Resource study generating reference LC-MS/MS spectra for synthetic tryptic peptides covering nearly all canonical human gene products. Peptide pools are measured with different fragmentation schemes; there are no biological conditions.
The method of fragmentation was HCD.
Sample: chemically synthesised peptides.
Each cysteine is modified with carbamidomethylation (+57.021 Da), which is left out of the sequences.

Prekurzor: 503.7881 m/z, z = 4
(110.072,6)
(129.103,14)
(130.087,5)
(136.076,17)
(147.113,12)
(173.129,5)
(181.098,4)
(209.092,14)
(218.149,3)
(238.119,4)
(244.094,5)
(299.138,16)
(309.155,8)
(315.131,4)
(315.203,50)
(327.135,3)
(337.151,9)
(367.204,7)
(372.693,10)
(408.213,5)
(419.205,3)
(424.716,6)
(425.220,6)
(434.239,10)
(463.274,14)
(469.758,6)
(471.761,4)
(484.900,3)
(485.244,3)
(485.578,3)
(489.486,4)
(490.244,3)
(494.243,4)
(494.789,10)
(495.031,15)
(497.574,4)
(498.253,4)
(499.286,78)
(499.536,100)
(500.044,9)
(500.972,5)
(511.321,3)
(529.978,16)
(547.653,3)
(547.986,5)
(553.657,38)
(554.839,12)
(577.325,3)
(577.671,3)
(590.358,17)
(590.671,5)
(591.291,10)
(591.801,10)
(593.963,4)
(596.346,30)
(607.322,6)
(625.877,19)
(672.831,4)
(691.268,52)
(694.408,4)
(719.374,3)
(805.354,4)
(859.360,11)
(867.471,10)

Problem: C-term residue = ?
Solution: Arginine (R).

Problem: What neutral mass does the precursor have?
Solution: Take the m/z, subtract 1.00728, multiply what remains by 4, and you get 2011.123 Da.

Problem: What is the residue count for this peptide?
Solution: Its length is 20 residues.

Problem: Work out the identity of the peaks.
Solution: 511.321 is y9^2, 554.839 is y10^2 +S, 590.358 is y11^2 +A, 625.877 is y12^2 +A, 694.408 is y13^2 +H, 463.274 is y13^3, 500.972 is y14^3 +L, 529.978 is y15^3 +S, 553.657 is y16^3 +A, 596.346 is y18^3 +GA, 425.220 is b5, 209.092 is b2-NH3, 337.151 is b4-NH3, 494.243 is b6-H2O, 607.322 is b7-H2O, 372.693 is b8-H2O^2, 408.213 is b9-H2O^2, 499.286 is p-H2O^4, 499.536 is p-NH3^4, 110.072 is Imm-H

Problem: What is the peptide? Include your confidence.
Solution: QPGAASLHAASAAVPVRPRR, 99%